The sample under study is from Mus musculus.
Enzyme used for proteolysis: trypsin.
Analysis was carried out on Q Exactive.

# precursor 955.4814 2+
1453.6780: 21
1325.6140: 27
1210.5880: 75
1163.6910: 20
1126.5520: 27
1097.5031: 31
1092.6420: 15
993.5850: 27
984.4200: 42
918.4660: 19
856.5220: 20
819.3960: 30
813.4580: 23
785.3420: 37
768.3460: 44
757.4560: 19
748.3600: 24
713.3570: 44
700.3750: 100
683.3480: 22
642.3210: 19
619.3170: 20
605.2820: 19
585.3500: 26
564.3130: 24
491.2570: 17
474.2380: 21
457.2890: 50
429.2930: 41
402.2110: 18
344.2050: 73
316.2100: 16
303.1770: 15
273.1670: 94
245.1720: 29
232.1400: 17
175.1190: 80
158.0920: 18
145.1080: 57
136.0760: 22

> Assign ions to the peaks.
* 136.0760 = imm. Y
* 145.1080 = tag ion
* 158.0920 = y1-NH3
* 175.1190 = y1
* 232.1400 = y2
* 245.1720 = a1
* 273.1670 = b1
* 303.1770 = y3
* 316.2100 = a2
* 344.2050 = b2
* 429.2930 = a3
* 457.2890 = b3
* 474.2380 = y5
* 585.3500 = b4
* 605.2820 = y6
* 683.3480 = b5-NH3
* 700.3750 = b5
* 768.3460 = y7
* 813.4580 = b6
* 819.3960 = y15^2+
* 984.4200 = y9
* 1097.5031 = y10
* 1210.5880 = y11
* 1325.6140 = y12
* 1453.6780 = y13

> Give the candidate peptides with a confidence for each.
(+144.10)-QALQDLLSEYMGNAGR (confident)

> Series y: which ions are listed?
y1, y2, y3, y5, y6, y7, y9, y10, y11, y12, y13 and y15.

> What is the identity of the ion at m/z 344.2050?
m/z 344.2050 is assigned as b2, that is, the first 2 residues (QA), charge 1+.

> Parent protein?
Catenin alpha-1 (Ctnna1, P26231), residues 342 to 357.

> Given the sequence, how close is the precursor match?
Against the calculated m/z of 955.4815, the error is -0.2 ppm.